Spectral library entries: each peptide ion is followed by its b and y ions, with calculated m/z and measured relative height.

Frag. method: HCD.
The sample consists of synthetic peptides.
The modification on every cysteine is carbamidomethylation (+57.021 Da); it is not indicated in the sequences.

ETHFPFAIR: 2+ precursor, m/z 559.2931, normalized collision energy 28
175.119 = 6 = y1
288.203 = 1 = y2
359.240 = 2 = y3
368.156 = 24 = b3
444.248 = 38 = y7^2
494.772 = 10 = y8^2
506.309 = 2 = y4
515.225 = 13 = b4
603.361 = 100 = y5
750.430 = 37 = y6
887.489 = 5 = y7

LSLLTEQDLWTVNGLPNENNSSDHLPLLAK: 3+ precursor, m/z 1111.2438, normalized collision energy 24
147.113 = 2 = y1
201.123 = 6 = b2
218.150 = 4 = y2
314.207 = 26 = b3
331.234 = 4 = y3
427.292 = 12 = b4
528.339 = 6 = b5
541.371 = 20 = y5
597.828 = 2 = y11^2
654.455 = 3 = y6
654.849 = 4 = y12^2
657.382 = 5 = b6
719.370 = 2 = y13^2
776.392 = 2 = y14^2
785.440 = 5 = b7
791.514 = 3 = y7
824.918 = 100 = y15^2
881.460 = 7 = y16^2
900.467 = 11 = b8
909.971 = 21 = y17^2
966.992 = 39 = y18^2
993.573 = 2 = y9
1013.551 = 8 = b9
1016.527 = 20 = y19^2
1067.050 = 44 = y20^2
1080.605 = 2 = y10
1160.090 = 41 = y21^2
1194.648 = 2 = y11
1199.631 = 8 = b10
1216.632 = 13 = y22^2
1274.146 = 16 = y23^2
1300.678 = 3 = b11
1308.691 = 2 = y12
1338.175 = 13 = y24^2
1399.747 = 1 = b12
1402.696 = 15 = y25^2
1444.707 = 5 = b26^2
1453.220 = 30 = y26^2
1501.249 = 1 = b27^2
1509.762 = 7 = y27^2
1566.304 = 1 = y28^2
1648.829 = 15 = y15
1683.895 = 2 = b15
1932.977 = 1 = y18

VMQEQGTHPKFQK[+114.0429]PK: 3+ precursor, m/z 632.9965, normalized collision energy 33
147.113 = 7 = y1
231.116 = 23 = b2
244.166 = 49 = y2
359.175 = 7 = b3
486.303 = 14 = y3
488.217 = 3 = b4
493.793 = 22 = y7^2
562.322 = 16 = y8^2
614.362 = 9 = y4
641.357 = 41 = y10^2
705.386 = 31 = y11^2
769.907 = 90 = y12^2
833.937 = 100 = y13^2
889.525 = 5 = y6
899.457 = 48 = y14^2
986.578 = 98 = y7
1123.637 = 7 = y8
1281.706 = 7 = y10

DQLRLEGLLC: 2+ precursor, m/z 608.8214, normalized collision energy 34
179.048 = 100 = y1
244.093 = 4 = b2
292.133 = 32 = y2
406.717 = 1 = b7^2
513.278 = 4 = b4
626.362 = 2 = b5
755.405 = 8 = b6
812.426 = 16 = b7
860.466 = 3 = y7
925.510 = 48 = b8
973.550 = 4 = y8
1038.594 = 28 = b9

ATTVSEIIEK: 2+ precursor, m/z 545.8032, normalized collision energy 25
147.113 = 7 = y1
173.092 = 38 = b2
274.140 = 7 = b3
276.155 = 8 = y2
373.208 = 5 = b4
389.239 = 8 = y3
409.237 = 2 = y7^2
459.761 = 18 = y8^2
502.324 = 6 = y4
510.285 = 7 = y9^2
631.366 = 10 = y5
718.398 = 100 = y6
817.467 = 36 = y7
918.514 = 62 = y8
1019.562 = 2 = y9

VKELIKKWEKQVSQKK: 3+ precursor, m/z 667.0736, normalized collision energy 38
147.113 = 100 = y1
228.171 = 39 = b2
275.208 = 51 = y2
357.213 = 35 = b3
490.298 = 40 = y4
589.367 = 29 = y5
644.872 = 34 = y10^2
708.920 = 47 = y11^2
717.425 = 31 = y6
765.462 = 18 = y12^2
822.004 = 17 = y13^2
845.520 = 27 = y7
886.525 = 52 = y14^2
974.563 = 43 = y8
1160.642 = 63 = y9
1288.737 = 28 = y10

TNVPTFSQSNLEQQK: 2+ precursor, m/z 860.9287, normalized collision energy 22
147.113 = 1 = y1
216.098 = 28 = b2
275.171 = 2 = y2
315.166 = 21 = b3
403.230 = 3 = y3
513.267 = 1 = b5
532.273 = 4 = y4
645.357 = 1 = y5
660.335 = 5 = b6
703.849 = 100 = y12^2
747.367 = 1 = b7
753.383 = 18 = y13^2
759.400 = 2 = y6
846.432 = 5 = y7
875.426 = 2 = b8
974.490 = 3 = y8
1061.522 = 9 = y9
1189.585 = 1 = b11
1208.591 = 3 = y10
1309.638 = 2 = y11
1318.627 = 1 = b12
1406.691 = 29 = y12

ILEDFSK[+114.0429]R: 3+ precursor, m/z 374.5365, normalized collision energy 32
175.119 = 64 = y1
227.175 = 30 = b2
252.648 = 1 = y3^2
326.182 = 8 = y4^2
356.218 = 3 = b3
417.257 = 33 = y2
471.245 = 4 = b4
504.289 = 100 = y3
651.357 = 77 = y4
766.384 = 98 = y5
895.427 = 39 = y6

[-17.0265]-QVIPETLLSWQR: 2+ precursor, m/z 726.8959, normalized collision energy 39
175.119 = 27 = y1
211.108 = 3 = b2
303.178 = 15 = y2
324.192 = 4 = b3
421.245 = 2 = b4
489.257 = 18 = y3
565.304 = 4 = y9^2
576.289 = 75 = y4
689.373 = 78 = y5
802.457 = 42 = y6
903.505 = 100 = y7
1032.547 = 47 = y8
1129.600 = 67 = y9

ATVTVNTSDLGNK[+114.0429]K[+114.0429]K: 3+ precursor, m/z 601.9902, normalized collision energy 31
147.113 = 10 = y1
173.092 = 43 = b2
272.160 = 3 = b3
373.208 = 13 = b4
389.251 = 12 = y2
401.730 = 4 = y5^2
458.272 = 12 = y6^2
472.277 = 1 = b5
515.786 = 4 = y7^2
559.302 = 11 = y8^2
609.826 = 30 = y9^2
631.389 = 8 = y3
666.847 = 75 = y10^2
708.360 = 9 = b13^2
716.381 = 55 = y11^2
745.432 = 9 = y4
766.905 = 100 = y12^2
802.453 = 42 = y5
816.439 = 39 = y13^2
829.429 = 2 = b14^2
866.963 = 2 = y14^2
915.537 = 18 = y6
1030.564 = 16 = y7
1117.596 = 21 = y8
1218.644 = 10 = y9
1332.687 = 8 = y10

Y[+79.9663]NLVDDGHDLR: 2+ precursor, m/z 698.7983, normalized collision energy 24
175.119 = 14 = y1
288.203 = 54 = y2
358.080 = 59 = b2
403.230 = 11 = y3
463.720 = 7 = y8^2
471.164 = 71 = b3
520.262 = 35 = y9^2
540.289 = 6 = y4
570.232 = 18 = b4
577.283 = 12 = y10^2
597.310 = 20 = y5
685.259 = 7 = b5
712.337 = 29 = y6
800.286 = 7 = b6
827.364 = 100 = y7
926.433 = 65 = y8
994.367 = 8 = b8
1039.517 = 18 = y9
1109.394 = 40 = b9
1222.478 = 6 = b10

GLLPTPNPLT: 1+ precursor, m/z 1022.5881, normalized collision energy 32
171.113 = 9 = b2
233.150 = 2 = y2
284.197 = 10 = b3
330.202 = 85 = y3
381.250 = 5 = b4
444.245 = 8 = y4
482.297 = 5 = b5
541.298 = 100 = y5
579.350 = 1 = b6
642.346 = 7 = y6
693.393 = 9 = b7
739.398 = 56 = y7
790.446 = 3 = b8
852.483 = 14 = y8
903.530 = 5 = b9

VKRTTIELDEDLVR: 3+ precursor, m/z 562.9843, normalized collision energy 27
175.119 = 17 = y1
274.187 = 11 = y2
350.229 = 28 = b6^2
387.271 = 22 = y3
414.751 = 72 = b7^2
430.230 = 11 = y7^2
471.293 = 67 = b8^2
502.298 = 44 = y4
528.806 = 61 = b9^2
586.367 = 11 = b5
593.327 = 11 = b10^2
631.341 = 56 = y5
650.841 = 17 = b11^2
699.451 = 22 = b6
730.391 = 17 = y12^2
746.368 = 100 = y6
794.439 = 11 = y13^2
828.494 = 33 = b7
859.452 = 50 = y7
941.578 = 6 = b8
988.495 = 22 = y8